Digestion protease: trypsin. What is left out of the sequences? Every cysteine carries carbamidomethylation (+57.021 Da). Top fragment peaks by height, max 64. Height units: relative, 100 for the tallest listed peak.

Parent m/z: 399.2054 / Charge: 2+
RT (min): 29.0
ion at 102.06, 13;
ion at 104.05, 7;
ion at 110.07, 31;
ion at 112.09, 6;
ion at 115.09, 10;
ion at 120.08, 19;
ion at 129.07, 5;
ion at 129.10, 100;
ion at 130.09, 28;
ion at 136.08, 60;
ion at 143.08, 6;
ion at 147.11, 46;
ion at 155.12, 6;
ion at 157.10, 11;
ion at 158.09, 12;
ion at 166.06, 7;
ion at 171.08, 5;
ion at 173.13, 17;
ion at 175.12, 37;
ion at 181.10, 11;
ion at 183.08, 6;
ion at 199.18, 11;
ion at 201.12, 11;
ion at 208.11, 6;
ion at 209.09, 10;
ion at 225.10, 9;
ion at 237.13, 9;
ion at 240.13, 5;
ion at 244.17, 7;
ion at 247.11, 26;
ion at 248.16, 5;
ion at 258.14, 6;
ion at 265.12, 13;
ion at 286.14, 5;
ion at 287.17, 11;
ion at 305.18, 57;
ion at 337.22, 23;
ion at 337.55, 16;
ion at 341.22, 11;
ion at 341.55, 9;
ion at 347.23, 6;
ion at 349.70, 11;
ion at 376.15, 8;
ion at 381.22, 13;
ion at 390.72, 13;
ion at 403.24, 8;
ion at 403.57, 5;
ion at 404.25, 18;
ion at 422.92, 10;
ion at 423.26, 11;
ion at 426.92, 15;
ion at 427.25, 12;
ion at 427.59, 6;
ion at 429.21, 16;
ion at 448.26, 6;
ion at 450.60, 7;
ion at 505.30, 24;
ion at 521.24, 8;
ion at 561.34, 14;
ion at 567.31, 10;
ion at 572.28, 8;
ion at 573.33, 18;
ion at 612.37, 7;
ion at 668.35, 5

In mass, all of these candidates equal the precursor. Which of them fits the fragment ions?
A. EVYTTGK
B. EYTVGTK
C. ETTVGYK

Result: B, EYTVGTK. Series b and y, matched ions: 3 for A, 5 for B and 3 for C.

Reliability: 0.99
Ion assignments:
147.11	y1
248.16	y2
305.18	y3
404.25	y4
505.30	y5
129.10	y1-H2O
130.09	y1-NH3
287.17	y3-H2O
376.15	b3-H2O
102.06	a1
265.12	a2
240.13	internal TVG-H2O
258.14	internal TVG
136.08	immonium Y